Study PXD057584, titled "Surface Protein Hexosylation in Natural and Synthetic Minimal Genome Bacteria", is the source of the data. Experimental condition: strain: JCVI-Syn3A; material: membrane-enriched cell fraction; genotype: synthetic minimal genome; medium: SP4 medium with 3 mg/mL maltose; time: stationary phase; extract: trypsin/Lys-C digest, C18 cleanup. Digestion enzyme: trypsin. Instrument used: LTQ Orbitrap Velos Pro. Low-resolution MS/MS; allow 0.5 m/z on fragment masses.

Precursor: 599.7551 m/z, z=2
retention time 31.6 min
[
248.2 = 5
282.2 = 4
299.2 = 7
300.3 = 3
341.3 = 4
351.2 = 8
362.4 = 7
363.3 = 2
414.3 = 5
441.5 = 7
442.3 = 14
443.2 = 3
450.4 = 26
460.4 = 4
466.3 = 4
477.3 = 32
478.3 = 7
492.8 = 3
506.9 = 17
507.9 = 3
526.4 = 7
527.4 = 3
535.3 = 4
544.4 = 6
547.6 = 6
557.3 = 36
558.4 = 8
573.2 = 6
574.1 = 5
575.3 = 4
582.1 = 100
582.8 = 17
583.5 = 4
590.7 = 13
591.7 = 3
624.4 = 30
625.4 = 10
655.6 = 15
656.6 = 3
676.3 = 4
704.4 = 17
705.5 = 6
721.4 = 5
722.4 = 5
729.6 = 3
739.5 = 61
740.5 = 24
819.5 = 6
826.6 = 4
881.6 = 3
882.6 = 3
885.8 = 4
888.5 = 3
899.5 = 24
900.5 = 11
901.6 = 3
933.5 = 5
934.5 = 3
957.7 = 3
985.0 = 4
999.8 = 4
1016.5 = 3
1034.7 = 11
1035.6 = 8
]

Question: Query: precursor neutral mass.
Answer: 1197.496 Da, found by subtracting 1.00728 from the m/z and multiplying the difference by 2.

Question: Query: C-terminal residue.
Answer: K (lysine).

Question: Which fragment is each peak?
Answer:
248.2 y2
282.2 b3-18
300.3 b3
362.4 y3
442.3 b4-18
443.2 b4-18 isotope
450.4 y7^2+
477.3 y4
478.3 y4 isotope
506.9 y8^2+
535.3 y9^2+
557.3 b5-18
558.4 b5-18 isotope
575.3 b5
590.7 prec-18^2+
624.4 y5
625.4 y5 isotope
704.4 b6-18
705.5 b6-18 isotope
721.4 y6-18
739.5 y6
740.5 y6 isotope
819.5 b7-18
899.5 y7
900.5 y7 isotope
933.5 b8-18

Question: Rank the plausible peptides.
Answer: EGLC[+57.0215]DFDNTK 0.99

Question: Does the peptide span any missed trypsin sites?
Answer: There are none.

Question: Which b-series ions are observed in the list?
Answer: b3 and b5.

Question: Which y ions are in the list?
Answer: y2, y3, y4, y5, y6, y7, y8 and y9.